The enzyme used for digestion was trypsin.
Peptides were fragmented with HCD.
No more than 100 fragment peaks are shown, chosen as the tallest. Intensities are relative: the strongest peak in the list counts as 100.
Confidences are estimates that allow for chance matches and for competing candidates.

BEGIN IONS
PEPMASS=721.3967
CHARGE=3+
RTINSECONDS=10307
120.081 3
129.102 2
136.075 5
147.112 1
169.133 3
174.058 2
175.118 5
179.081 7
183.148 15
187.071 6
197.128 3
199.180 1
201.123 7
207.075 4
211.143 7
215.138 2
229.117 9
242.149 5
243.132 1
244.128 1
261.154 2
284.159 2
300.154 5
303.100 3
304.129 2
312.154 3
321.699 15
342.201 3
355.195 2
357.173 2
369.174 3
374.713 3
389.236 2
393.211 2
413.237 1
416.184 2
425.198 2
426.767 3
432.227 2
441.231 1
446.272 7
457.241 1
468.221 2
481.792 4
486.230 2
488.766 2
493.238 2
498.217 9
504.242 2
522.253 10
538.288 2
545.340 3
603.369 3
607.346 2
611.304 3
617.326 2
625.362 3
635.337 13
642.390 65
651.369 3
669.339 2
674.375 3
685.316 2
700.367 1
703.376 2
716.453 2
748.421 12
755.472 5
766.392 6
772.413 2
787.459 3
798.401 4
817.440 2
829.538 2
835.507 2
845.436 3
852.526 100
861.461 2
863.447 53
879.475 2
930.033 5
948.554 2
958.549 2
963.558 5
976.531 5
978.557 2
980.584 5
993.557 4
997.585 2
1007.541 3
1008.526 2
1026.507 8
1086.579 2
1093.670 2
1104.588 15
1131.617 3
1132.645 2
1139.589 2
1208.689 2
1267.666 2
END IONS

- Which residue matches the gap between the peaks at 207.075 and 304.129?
  It works out to 97.054, which fits proline (P) (residue mass 97.053).

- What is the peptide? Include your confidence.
  (carb)-YPPPTELLDLQPLPVSALR
Confidence: very strong

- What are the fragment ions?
  175.118 (y1 +R); 446.272 (y4 +SAL); 545.340 (y5 +V); 642.390 (y6 +P); 321.699 (y6²⁺); 755.472 (y7 +L); 852.526 (y8 +P); 426.767 (y8²⁺); 980.584 (y9 +Q); 1093.670 (y10 +L); 1208.689 (y11 +D); 930.033 (y17²⁺); 978.557 (y18²⁺ +P); 207.075 (b1 +(carb)-Y); 304.129 (b2 +P); 625.362 (y6-NH3); 835.507 (y8-NH3); 963.558 (y9-NH3); 481.792 (y9-H2O²⁺); 179.081 (a1); 169.133 (internal-PV-CO); 183.148 (internal-PL-CO); 197.128 (internal-PV); 201.123 (internal-LD-CO); 211.143 (internal-PL); 215.138 (internal-EL-CO); 229.117 (internal-LD); 242.149 (internal-LQ); 243.132 (internal-EL); 284.159 (internal-PVS); 342.201 (internal-LLD); 355.195 (internal-PVSA); 357.173 (internal-DLQ); 393.211 (internal-PPPT); 425.198 (internal-PPTE); 441.231 (internal-PTEL); 522.253 (internal-PPPTE); 538.288 (internal-PPTEL); 635.337 (internal-PPPTEL); 651.369 (internal-PPTELL); 669.339 (internal-PTELLD); 136.075 (imm. Y)

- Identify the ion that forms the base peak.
  The ion at m/z 852.526 is y8, corresponding to the last 8 residues (PLPVSALR), charge 1+.

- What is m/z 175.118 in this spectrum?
  The ion at m/z 175.118 is y1, corresponding to the last residue (R), charge 1+.

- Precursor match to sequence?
  Computed m/z 721.4000, giving -4.6 ppm error.

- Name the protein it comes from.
  U5 small nuclear ribonucleoprotein 200 kDa helicase (SNRNP200, O75643), residues 1295 to 1313.